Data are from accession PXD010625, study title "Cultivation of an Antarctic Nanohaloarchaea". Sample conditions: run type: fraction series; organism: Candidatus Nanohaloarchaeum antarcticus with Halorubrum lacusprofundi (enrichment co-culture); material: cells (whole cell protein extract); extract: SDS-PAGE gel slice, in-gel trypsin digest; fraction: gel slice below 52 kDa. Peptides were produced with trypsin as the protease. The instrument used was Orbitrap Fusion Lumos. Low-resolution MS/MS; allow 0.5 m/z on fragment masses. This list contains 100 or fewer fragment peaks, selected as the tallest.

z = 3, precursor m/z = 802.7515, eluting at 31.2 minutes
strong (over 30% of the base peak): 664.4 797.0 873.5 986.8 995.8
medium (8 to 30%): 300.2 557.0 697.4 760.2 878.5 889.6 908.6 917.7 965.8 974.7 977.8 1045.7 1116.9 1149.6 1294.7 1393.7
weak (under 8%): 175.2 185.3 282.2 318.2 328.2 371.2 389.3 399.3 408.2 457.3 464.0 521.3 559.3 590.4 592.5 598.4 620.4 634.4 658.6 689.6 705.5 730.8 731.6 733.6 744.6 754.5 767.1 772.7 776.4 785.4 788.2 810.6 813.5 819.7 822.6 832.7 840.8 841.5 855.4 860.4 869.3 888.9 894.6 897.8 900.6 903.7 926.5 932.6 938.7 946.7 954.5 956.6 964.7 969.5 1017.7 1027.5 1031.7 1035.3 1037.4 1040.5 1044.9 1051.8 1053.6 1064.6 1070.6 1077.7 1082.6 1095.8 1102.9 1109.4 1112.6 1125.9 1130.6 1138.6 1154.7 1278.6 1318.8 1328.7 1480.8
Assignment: ESTVPVLSIRPDGETARYPYR
ID confidence: 0.98
Runners-up: nothing close
Modifications: none; Chemical formula: C106H168N30O34; Calculated monoisotopic mass: 2405.2339 Da; Precursor error: -0.5 ppm; Bonds covered: 12 of 20; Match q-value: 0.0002; Stretches of unproven order: P5-S8, I9-R10, G13-A16, P19-Y20
Assignments: 175.2 (y1), 318.2 (b3), 557.0 (y9++), 590.4 (b11++), 598.4 (y4), 664.4 (y17+++), 697.4 (y18+++), 754.5 (y5), 760.2 (y20+++), 797.0 (parent-H2O+++), 813.5 (b8), 908.6 (b9-H2O or y7-H2O), 977.8 (b18-H2O++), 986.8 (b18++), 995.8 (y17++), 1082.6 (b10), 1095.8 (y19++), 1112.6 (y9), 1116.9 (b20++), 1294.7 (b12)